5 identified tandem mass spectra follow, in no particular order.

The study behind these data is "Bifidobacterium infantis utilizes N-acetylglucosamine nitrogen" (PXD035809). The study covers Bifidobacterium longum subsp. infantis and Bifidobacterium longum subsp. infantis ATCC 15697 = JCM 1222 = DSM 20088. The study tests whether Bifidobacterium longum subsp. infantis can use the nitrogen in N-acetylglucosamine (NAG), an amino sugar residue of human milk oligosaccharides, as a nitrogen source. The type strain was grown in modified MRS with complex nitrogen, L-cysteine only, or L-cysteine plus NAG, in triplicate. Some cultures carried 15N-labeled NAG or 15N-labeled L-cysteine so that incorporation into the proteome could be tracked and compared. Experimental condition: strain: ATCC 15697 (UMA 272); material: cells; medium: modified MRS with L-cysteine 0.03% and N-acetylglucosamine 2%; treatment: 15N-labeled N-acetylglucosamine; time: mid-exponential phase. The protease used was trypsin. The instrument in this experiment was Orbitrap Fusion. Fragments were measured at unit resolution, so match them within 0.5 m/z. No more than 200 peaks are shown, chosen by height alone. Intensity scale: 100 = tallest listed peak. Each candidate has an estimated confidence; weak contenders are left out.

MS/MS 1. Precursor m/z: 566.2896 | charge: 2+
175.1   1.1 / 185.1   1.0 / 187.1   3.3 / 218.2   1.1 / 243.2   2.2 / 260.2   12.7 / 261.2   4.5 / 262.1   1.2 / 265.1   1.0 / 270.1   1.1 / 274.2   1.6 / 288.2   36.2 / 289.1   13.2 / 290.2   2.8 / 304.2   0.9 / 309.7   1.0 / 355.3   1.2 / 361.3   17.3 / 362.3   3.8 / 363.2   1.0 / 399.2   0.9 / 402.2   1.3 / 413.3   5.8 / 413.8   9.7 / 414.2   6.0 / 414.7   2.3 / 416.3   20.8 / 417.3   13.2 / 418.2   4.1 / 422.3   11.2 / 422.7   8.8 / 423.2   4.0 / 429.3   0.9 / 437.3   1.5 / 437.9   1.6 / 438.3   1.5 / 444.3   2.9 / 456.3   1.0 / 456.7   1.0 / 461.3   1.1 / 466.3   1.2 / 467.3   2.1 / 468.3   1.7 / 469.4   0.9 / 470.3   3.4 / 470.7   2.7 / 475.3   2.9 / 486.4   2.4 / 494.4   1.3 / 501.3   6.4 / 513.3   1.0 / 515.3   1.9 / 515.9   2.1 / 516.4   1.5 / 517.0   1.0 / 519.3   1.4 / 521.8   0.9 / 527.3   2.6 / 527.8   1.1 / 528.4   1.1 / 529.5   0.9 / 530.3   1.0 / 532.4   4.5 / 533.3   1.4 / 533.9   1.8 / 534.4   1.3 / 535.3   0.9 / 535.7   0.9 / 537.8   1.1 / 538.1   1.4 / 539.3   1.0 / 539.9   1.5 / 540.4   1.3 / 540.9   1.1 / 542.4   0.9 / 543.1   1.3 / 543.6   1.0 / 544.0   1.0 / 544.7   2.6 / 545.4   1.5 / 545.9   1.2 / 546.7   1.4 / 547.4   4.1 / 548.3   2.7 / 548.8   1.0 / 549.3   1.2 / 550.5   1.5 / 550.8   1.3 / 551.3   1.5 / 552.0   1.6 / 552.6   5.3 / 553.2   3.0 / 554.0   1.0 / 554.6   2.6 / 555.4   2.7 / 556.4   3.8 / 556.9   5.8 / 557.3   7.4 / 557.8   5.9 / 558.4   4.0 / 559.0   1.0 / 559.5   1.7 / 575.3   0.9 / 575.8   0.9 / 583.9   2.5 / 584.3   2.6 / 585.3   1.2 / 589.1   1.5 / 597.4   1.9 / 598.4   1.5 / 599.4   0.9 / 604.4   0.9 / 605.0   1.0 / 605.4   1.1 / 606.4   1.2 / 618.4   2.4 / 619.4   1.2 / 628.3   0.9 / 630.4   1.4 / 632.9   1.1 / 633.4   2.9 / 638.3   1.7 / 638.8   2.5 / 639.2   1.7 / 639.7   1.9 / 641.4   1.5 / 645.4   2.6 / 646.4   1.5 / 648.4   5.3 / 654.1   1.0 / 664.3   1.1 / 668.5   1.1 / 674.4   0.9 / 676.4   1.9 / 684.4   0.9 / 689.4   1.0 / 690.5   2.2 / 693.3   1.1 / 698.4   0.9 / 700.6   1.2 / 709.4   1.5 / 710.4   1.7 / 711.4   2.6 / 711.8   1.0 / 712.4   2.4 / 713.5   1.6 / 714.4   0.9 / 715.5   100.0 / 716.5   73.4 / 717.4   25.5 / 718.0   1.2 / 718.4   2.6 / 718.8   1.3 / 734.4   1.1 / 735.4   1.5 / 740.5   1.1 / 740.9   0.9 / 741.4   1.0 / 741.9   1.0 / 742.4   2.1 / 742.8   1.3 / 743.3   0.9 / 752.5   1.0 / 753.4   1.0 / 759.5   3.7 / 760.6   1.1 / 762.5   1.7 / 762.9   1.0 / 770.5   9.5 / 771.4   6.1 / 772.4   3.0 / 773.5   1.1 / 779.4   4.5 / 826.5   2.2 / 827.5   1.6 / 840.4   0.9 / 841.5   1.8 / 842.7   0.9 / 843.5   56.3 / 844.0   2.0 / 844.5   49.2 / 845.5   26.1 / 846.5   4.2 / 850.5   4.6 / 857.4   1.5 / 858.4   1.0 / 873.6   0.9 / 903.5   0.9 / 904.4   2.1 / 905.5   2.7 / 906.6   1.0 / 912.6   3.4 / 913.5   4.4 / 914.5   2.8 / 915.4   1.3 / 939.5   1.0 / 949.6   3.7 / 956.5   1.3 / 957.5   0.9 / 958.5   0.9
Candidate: TWQPAWSVR via the M+1 peak (very high)
Fragment matches: [(361.3, "y3 +SVR"), (547.4, "y4 +W"), (618.4, "y5 +A"), (715.5, "y6 +P"), (843.5, "y7 +Q"), (422.3, "y7^2+"), (288.2, "b2 +TW"), (416.3, "b3 +Q"), (584.3, "b5 +PA"), (770.5, "b6 +W"), (826.5, "y7-17"), (260.2, "a2"), (742.4, "a6"), (362.3, "y3 isotope"), (585.3, "b5 isotope"), (619.4, "y5 isotope"), (771.4, "b6 isotope")]

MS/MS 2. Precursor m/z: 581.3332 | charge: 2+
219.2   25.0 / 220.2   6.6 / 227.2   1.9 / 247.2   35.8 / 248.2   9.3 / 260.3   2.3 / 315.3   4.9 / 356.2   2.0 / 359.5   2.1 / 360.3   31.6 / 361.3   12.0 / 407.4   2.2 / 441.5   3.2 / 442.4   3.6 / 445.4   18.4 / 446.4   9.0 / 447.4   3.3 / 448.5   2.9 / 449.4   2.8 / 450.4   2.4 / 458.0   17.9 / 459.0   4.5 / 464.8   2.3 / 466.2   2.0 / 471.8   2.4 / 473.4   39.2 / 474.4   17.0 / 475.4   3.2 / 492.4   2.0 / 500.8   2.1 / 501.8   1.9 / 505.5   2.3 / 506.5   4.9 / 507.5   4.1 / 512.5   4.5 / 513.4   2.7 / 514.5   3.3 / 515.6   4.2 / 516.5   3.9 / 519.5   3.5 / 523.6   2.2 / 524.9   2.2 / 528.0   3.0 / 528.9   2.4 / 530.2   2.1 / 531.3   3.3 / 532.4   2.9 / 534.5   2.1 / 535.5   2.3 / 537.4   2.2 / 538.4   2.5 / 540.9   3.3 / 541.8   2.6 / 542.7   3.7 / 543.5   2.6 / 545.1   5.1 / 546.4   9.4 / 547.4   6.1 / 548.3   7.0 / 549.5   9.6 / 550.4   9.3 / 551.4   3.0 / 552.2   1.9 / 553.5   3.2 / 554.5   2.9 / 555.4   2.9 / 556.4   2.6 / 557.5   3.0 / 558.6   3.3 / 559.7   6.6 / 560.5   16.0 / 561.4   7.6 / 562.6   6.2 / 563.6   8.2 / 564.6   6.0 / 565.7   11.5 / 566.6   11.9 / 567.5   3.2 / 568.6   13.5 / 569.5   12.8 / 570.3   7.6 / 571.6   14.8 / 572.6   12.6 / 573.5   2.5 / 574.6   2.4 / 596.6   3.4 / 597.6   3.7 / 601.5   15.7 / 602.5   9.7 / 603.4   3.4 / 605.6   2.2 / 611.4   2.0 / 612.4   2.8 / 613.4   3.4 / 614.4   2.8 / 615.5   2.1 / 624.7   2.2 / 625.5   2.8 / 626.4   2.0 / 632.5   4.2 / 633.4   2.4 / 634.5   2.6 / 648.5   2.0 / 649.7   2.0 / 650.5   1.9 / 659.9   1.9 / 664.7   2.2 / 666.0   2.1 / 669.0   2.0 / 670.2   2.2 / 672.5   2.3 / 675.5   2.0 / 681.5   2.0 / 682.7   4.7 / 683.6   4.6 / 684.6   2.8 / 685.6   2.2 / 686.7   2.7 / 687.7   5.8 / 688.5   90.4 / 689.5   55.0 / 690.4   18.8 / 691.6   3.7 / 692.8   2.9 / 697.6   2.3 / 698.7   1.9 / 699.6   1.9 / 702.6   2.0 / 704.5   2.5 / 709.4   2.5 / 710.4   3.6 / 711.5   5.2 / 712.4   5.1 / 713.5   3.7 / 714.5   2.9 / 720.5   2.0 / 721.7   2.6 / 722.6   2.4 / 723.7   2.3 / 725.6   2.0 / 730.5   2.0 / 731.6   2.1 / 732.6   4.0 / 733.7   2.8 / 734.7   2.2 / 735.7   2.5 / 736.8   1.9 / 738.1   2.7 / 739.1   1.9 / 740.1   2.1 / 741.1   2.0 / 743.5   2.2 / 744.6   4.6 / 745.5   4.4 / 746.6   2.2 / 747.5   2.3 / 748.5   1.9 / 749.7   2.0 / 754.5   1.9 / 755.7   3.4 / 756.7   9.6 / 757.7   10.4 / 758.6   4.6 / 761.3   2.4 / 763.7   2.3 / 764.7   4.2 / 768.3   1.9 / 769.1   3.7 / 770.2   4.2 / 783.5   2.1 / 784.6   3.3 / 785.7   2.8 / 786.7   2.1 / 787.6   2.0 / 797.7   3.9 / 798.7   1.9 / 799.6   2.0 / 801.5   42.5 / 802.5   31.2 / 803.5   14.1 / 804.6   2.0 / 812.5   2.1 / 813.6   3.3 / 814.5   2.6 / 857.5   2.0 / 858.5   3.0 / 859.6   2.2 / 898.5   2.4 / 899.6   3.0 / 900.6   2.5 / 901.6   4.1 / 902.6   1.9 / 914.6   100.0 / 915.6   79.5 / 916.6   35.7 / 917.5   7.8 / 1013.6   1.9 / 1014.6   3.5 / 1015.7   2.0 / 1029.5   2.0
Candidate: FVLISPDELK via the M+1 peak (very high)
Fragment matches: [(260.3, "y2 +LK"), (601.5, "y5 +PDE"), (688.5, "y6 +S"), (801.5, "y7 +I"), (914.6, "y8 +L"), (458.0, "y8^2+"), (247.2, "b2 +FV"), (360.3, "b3 +L"), (473.4, "b4 +I"), (560.5, "b5 +S"), (901.6, "b8 +PDE"), (1014.6, "b9 +L"), (783.5, "y7-18"), (219.2, "a2"), (445.4, "a4"), (474.4, "b4 isotope"), (561.4, "b5 isotope"), (902.6, "b8 isotope"), (1015.7, "b9 isotope")]

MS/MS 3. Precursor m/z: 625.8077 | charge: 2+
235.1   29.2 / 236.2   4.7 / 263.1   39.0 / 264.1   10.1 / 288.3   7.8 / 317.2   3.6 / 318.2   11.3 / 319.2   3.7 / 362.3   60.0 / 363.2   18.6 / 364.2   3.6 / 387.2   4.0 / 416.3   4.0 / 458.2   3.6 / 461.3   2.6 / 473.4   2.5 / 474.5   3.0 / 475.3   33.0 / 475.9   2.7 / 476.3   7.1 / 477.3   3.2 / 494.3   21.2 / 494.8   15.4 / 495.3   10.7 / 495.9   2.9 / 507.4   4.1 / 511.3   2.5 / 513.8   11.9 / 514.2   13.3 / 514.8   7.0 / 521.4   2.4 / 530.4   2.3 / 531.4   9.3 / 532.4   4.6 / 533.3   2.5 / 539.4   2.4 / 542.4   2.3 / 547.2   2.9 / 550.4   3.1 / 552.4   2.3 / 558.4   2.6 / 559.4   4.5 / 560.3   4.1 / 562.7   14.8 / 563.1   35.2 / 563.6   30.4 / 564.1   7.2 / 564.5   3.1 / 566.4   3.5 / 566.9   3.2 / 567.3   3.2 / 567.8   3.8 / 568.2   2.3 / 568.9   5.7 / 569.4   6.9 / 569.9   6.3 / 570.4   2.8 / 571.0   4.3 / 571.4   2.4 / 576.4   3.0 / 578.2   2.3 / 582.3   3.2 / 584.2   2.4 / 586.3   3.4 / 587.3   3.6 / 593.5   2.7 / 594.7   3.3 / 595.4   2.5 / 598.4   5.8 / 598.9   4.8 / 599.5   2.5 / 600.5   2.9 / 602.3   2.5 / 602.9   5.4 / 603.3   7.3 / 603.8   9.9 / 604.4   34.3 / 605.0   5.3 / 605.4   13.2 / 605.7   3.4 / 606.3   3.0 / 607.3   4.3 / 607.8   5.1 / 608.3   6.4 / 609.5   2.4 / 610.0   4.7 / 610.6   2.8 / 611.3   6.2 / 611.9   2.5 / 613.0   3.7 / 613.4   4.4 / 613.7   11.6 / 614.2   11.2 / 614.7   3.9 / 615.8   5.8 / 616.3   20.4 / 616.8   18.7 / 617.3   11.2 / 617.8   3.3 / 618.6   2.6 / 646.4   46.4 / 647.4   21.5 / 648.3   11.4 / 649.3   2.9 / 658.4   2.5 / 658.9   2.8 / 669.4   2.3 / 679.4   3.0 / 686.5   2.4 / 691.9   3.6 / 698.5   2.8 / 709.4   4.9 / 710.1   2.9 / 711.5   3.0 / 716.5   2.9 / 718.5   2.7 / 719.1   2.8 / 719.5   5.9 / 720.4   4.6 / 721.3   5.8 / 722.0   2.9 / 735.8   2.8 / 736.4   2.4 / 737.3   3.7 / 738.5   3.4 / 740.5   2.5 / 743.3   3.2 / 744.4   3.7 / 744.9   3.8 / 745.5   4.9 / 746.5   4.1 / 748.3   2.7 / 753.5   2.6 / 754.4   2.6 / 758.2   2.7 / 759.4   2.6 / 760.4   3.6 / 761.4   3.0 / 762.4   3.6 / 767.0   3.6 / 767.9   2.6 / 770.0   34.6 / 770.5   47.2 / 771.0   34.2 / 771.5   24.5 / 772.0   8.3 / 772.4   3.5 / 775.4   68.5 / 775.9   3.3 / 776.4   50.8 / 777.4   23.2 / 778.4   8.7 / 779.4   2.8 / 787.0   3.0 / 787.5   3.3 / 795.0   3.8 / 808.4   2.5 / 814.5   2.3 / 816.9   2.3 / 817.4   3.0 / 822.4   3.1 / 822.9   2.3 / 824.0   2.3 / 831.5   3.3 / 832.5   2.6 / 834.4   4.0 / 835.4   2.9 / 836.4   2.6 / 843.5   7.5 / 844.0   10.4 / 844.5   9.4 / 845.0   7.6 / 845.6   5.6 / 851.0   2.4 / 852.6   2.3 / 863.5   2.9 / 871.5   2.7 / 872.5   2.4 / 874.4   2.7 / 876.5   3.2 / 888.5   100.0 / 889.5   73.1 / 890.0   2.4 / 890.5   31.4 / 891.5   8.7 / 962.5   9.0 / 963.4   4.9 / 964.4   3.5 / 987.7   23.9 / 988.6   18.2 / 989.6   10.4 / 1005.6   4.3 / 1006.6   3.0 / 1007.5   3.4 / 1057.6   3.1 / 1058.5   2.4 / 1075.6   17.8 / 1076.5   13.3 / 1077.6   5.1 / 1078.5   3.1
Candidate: DFVLEDDQIR via the M+1 peak (very high)
Fragment matches: [(288.3, "y2 +IR"), (416.3, "y3 +Q"), (531.4, "y4 +D"), (646.4, "y5 +D"), (775.4, "y6 +E"), (888.5, "y7 +L"), (987.7, "y8 +V"), (494.3, "y8^2+"), (263.1, "b2 +DF"), (362.3, "b3 +V"), (475.3, "b4 +L"), (604.4, "b5 +E"), (719.5, "b6 +D"), (834.4, "b7 +D"), (962.5, "b8 +Q"), (1075.6, "b9 +I"), (586.3, "b5-18"), (1057.6, "b9-18"), (235.1, "a2"), (616.3, "parent-18^2+"), (363.2, "b3 isotope"), (647.4, "y5 isotope"), (889.5, "y7 isotope"), (963.4, "b8 isotope"), (988.6, "y8 isotope"), (1076.5, "b9 isotope")]

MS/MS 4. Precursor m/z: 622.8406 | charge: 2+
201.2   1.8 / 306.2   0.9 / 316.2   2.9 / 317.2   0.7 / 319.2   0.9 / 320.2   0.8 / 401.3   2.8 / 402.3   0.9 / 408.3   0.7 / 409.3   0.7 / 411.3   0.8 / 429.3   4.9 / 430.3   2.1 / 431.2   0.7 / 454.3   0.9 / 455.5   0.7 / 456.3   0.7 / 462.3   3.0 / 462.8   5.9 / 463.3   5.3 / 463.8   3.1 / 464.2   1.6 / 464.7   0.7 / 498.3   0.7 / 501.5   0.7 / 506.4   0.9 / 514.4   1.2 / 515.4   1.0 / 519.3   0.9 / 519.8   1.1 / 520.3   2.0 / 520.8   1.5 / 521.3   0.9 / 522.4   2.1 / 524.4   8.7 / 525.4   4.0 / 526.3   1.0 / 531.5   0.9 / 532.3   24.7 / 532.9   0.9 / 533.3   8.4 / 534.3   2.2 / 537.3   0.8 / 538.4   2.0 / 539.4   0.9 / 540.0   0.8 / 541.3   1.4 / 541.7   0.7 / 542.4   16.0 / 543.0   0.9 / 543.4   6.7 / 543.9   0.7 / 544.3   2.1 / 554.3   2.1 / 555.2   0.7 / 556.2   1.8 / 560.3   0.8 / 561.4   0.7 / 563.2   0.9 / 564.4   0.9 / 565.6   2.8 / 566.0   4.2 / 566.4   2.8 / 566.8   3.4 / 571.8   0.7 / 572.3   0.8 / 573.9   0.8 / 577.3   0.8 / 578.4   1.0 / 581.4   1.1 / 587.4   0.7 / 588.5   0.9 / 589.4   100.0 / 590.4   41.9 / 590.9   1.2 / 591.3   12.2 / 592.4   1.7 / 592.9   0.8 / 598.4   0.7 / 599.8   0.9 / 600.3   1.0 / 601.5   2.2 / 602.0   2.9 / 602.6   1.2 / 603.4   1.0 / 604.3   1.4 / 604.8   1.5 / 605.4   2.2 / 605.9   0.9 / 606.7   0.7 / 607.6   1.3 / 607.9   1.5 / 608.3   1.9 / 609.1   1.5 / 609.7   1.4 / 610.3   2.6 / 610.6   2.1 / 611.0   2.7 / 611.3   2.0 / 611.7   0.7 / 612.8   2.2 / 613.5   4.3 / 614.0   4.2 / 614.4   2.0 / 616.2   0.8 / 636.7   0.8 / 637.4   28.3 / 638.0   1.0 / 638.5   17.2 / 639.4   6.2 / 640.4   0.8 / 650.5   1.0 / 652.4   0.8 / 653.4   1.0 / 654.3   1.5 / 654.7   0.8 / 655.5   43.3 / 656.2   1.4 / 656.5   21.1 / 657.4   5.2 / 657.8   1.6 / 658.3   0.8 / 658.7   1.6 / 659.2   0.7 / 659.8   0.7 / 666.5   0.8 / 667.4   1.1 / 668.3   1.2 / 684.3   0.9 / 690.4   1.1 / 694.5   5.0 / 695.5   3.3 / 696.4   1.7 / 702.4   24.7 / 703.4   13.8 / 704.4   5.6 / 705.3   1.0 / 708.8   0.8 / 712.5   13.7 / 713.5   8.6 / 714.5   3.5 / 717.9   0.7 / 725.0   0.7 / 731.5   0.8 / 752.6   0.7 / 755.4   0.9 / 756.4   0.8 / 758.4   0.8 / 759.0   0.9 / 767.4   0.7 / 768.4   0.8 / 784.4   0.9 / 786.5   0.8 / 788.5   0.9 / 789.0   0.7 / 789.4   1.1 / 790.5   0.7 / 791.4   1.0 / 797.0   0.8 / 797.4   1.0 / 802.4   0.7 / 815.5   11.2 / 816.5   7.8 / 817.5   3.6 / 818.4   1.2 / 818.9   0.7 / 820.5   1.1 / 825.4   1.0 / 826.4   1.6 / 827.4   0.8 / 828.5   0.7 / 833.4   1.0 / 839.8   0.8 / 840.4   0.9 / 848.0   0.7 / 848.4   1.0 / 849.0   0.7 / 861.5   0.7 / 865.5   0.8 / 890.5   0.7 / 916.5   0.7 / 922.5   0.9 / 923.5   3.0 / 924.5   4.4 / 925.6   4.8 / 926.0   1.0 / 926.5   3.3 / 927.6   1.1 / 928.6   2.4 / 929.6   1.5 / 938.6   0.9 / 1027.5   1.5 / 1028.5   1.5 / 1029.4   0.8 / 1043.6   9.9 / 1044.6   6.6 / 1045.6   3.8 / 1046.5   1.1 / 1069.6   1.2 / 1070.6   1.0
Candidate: TVDILLGPEMR via the M+1 peak (very high)
Fragment matches: [(532.3, "y4"), (589.4, "y5 +G"), (702.4, "y6 +L"), (815.5, "y7 +L"), (928.6, "y8 +I"), (1043.6, "y9 +D"), (522.4, "y9^2+"), (316.2, "b3 +TVD"), (429.3, "b4 +I"), (542.4, "b5 +L"), (655.5, "b6 +L"), (712.5, "b7 +G"), (524.4, "b5-18"), (637.4, "b6-18"), (694.5, "b7-18"), (401.3, "a4"), (613.5, "parent-18^2+"), (525.4, "b5-18 isotope"), (590.4, "y5 isotope"), (703.4, "y6 isotope"), (929.6, "y8 isotope"), (1044.6, "y9 isotope")]

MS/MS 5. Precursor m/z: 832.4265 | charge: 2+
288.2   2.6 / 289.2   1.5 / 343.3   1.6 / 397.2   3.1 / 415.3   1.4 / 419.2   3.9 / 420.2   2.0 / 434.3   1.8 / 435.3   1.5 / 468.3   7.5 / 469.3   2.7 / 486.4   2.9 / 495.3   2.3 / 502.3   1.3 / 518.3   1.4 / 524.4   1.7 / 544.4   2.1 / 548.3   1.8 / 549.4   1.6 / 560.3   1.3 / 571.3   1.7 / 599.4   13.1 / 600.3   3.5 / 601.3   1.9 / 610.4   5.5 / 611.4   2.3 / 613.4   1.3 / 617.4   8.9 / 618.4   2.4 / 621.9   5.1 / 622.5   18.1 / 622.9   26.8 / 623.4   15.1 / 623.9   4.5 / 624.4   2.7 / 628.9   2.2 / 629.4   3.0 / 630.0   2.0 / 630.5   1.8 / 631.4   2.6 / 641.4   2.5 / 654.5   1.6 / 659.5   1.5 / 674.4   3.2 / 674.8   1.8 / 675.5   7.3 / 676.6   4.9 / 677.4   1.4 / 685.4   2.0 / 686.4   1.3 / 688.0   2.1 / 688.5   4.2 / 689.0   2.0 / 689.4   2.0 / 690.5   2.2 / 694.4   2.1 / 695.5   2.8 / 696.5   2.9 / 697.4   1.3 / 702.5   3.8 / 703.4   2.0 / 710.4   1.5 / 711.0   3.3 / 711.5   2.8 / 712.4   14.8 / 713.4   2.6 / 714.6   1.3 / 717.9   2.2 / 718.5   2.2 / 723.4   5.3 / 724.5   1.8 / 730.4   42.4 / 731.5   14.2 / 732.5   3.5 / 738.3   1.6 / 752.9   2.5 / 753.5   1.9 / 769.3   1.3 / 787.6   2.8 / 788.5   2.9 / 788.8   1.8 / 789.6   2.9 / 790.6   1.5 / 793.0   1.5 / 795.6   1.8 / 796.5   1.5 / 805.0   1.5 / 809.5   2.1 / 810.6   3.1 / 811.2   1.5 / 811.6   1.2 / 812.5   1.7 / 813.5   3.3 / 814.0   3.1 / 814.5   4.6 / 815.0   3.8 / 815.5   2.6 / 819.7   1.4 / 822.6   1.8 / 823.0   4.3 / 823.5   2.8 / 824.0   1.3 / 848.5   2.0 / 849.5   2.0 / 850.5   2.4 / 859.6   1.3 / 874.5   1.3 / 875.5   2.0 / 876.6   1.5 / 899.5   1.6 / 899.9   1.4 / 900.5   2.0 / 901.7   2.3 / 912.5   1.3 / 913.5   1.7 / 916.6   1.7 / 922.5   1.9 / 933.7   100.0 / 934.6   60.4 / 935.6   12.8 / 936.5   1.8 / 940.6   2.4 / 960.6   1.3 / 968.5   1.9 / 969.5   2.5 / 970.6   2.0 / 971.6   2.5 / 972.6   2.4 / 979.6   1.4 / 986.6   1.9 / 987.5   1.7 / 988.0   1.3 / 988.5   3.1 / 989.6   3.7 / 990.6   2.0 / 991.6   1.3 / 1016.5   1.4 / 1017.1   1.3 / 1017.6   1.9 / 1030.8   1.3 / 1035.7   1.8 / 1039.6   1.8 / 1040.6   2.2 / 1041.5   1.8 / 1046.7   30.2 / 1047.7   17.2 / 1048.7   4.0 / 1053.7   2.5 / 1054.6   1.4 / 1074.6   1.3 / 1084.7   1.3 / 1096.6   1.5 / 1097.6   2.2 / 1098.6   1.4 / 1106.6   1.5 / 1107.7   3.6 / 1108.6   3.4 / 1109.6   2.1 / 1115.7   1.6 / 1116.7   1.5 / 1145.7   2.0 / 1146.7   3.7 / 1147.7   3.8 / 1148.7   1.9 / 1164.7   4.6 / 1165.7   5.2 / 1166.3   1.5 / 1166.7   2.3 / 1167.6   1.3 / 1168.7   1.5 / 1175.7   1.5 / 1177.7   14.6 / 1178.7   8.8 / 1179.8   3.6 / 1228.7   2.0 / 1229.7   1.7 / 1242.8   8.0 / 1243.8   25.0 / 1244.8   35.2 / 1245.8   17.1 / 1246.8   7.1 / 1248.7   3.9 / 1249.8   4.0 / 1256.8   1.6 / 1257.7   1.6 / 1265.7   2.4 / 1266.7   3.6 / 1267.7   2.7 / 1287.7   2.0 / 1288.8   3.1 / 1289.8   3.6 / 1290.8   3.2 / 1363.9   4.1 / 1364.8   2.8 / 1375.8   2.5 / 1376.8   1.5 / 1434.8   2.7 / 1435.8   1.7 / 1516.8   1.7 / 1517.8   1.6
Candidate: EVADAMLPILDNAYK via the M+1 peak (very high)
Fragment matches: [(495.3, "y4"), (610.4, "y5 +D"), (723.4, "y6 +L"), (933.7, "y8 +PI"), (1046.7, "y9 +L"), (1177.7, "y10 +M"), (1248.7, "y11 +A"), (1363.9, "y12 +D"), (1434.8, "y13 +A"), (486.4, "b5"), (617.4, "b6 +M"), (730.4, "b7 +L"), (940.6, "b9 +PI"), (1053.7, "b10 +L"), (397.2, "b4-18"), (468.3, "b5-18"), (599.4, "b6-18"), (712.4, "b7-18"), (809.5, "b8-18"), (1265.7, "b12-17"), (702.5, "a7"), (469.3, "b5-18 isotope"), (600.3, "b6-18 isotope"), (611.4, "y5 isotope"), (618.4, "b6 isotope"), (713.4, "b7-18 isotope"), (724.5, "y6 isotope"), (731.5, "b7 isotope"), (934.6, "y8 isotope"), (1047.7, "y9 isotope"), (1054.6, "b10 isotope"), (1178.7, "y10 isotope"), (1364.8, "y12 isotope"), (1435.8, "y13 isotope")]